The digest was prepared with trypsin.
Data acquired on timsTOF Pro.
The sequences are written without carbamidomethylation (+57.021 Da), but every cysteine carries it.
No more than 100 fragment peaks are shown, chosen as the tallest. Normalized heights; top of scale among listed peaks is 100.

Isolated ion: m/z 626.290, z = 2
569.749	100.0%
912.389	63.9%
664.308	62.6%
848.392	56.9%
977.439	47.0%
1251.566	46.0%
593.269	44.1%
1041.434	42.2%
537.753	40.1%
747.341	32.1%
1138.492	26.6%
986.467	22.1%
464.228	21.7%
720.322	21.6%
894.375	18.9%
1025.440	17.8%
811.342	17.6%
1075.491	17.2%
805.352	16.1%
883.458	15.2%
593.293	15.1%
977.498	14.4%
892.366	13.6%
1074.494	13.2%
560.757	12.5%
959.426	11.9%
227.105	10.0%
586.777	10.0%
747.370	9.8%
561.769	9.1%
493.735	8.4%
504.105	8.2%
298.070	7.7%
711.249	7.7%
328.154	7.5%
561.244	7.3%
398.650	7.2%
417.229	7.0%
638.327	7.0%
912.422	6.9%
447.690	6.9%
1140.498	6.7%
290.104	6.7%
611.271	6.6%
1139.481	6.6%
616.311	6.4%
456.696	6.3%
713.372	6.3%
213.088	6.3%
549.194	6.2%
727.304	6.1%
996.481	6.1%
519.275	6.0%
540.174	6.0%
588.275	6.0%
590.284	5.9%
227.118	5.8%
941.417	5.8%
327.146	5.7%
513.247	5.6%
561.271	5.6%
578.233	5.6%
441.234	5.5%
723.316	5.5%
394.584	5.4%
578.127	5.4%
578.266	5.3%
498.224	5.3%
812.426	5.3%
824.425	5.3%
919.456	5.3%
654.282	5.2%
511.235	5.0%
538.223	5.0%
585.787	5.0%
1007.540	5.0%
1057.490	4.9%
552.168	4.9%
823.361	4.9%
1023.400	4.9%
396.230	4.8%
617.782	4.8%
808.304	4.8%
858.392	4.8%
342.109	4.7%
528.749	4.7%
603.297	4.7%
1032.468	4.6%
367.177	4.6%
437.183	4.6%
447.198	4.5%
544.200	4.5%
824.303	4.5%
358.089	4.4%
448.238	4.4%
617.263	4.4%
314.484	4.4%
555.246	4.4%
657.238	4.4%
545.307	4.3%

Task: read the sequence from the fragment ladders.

The precursor appears at m/z 626.290 with charge 2+; its neutral mass is 1250.565 Da.

With water plus a proton (19.018) as the starting point, the y ladder from the C-terminus reads:
y ion 464.228: +445.210 = an unassigned stretch
y ion 593.269: +129.041 = E
y ion 664.308: +71.039 = A
y ion 811.342: +147.034 = M(+15.99)
y ion 912.389: +101.047 = T
y ion 1041.434: +129.045 = E
y ion 1138.492: +97.058 = P
How far from the last y ion to MH+? 113.08 = L/I

Take a proton (1.007) as the start and read the b series from the N-terminus:
b ion 441.234: +440.227 = an unassigned stretch
b ion 588.275: +147.041 = M(+15.99)

Putting the steps together: LPETM(+15.99)AE{445.210}. This is not a full sequence. L = Leu or Ile.

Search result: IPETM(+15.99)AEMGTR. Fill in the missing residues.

MGTR weighs 445.211, for the gap of 445.210.
Total: 1250.564 Da calculated, 1250.565 Da from the precursor.

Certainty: confident
Fragment ions: 569.749 is y10++; 912.389 is y8+; 664.308 is y6+; 848.392 is y8-CH4SO+; 977.439 is y9-CH4SO+; 1251.566 is precursor+; 593.269 is y5+; 1041.434 is y9+; 747.341 is y7-CH4SO+; 1138.492 is y10+; 464.228 is y4+; 894.375 is y8-H2O+; 811.342 is y7+; 1075.491 is y10-CH4SO+ 13C; 1074.494 is y10-CH4SO+; 447.690 is y8-H2O++; 456.696 is y8++; 588.275 is b5+; 441.234 is b4+; 617.782 is precursor-NH3++; 447.198 is y4-NH3+